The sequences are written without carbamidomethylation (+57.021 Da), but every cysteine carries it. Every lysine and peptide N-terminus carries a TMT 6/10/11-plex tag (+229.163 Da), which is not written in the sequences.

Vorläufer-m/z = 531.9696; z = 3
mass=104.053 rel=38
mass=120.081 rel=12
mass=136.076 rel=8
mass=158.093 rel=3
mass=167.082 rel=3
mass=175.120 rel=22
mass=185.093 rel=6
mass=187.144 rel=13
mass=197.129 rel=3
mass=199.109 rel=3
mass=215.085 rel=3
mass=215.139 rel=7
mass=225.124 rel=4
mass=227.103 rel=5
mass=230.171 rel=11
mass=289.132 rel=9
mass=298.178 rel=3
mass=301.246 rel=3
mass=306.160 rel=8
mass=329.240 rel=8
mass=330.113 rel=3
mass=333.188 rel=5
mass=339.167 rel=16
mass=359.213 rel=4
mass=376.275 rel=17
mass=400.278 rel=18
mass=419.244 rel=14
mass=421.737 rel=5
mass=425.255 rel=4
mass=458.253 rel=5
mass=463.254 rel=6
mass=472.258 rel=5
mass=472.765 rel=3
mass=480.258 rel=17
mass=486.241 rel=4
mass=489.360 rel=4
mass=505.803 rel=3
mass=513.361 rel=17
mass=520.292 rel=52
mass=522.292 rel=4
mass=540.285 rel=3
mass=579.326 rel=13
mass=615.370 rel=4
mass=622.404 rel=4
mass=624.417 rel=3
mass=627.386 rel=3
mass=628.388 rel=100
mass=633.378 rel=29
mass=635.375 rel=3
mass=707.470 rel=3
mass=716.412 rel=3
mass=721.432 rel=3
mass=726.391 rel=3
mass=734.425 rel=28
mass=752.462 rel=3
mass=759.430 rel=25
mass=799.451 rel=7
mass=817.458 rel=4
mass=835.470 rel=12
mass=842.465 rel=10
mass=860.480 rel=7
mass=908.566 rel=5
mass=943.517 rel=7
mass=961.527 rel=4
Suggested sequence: VALDMTTLTIMR
P(correct): 99%
Theoretical neutral mass: 1592.8833 Da
Intensity explained: 69%
Protein's organism: Rattus norvegicus
Measured neutral mass: 1592.887 Da
Stretches of unproven order: none
Identified fragments: 104.053 is M immonium | 158.093 is y1-NH3 | 175.120 is y1 | 187.144 is int(TL-CO) | 197.129 is int(TL-H2O) | 215.139 is int(TL) | 230.171 is intact tag | 289.132 is y2-NH3 | 301.246 is a1 | 306.160 is y2 | 329.240 is b1 | 400.278 is b2 | 419.244 is y3 | 513.361 is b3 | 520.292 is y4 | 615.370 is y5-H2O | 628.388 is b4 | 633.378 is y5 | 716.412 is y6-H2O | 734.425 is y6 | 759.430 is b5 | 817.458 is y7-H2O | 835.470 is y7 | 842.465 is b6-H2O | 860.480 is b6 | 943.517 is b7-H2O | 961.527 is b7

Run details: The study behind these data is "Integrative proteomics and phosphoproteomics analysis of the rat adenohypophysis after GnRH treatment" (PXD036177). The origin of the sample is Rattus norvegicus. Conditions of this sample: material: adenohypophysis; multiplexed conditions: negative control and GnRH (gonadorelin) treated. Digest: trypsin. The mass spectrometer used was Q Exactive HF, with HCD as the fragmentation method.